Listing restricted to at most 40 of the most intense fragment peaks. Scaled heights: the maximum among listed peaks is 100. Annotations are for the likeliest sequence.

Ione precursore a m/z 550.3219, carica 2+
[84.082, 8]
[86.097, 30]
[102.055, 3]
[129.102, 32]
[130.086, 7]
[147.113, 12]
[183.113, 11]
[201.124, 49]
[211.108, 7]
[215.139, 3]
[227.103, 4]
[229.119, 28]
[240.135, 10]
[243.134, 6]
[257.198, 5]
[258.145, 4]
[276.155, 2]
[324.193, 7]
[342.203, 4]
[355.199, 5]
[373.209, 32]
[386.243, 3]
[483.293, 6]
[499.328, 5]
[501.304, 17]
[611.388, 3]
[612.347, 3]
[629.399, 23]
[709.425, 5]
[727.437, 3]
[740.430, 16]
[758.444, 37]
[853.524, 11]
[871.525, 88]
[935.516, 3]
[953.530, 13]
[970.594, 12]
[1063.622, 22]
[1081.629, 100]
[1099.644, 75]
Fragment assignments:
ion	m/z
y1 +K	147.113
y2 +E	276.155
y3 +P	373.209
y4 +K	501.304
y5 +K	629.399
y6 +E	758.444
y7 +I	871.525
y8 +V	970.594
b2 +EV	229.119
b3 +I	342.203
b6 +EKK	727.437
b8 +PE	953.530
y1-H2O	129.102
y1-NH3	130.086
y2-H2O	258.145
y3-H2O	355.199
y4-H2O	483.293
y5-H2O	611.388
y6-H2O	740.430
b2-H2O	211.108
b3-H2O	324.193
b6-H2O	709.425
b8-H2O	935.516
a1	102.055
a2	201.124
p	1099.644
IE-CO internal	215.139
PE internal	227.103
IE internal	243.134
KK internal	257.198
EKK internal	386.243
IEKK internal	499.328
imm(K-NH3)	84.082
imm(L/I)	86.097
Best match: EVIEKKPEK
Estimated confidence: almost certain
Molecular formula: C49H86N12O16
Precursor mass error: +0.7 ppm
Explained intensity: 78%
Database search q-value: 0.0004
Order not shown by the fragments: none

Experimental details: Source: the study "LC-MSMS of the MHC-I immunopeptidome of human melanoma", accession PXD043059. Origin (species): Homo sapiens. Prep note: protease digestion skipped. The mass spectrometer was orbitrap.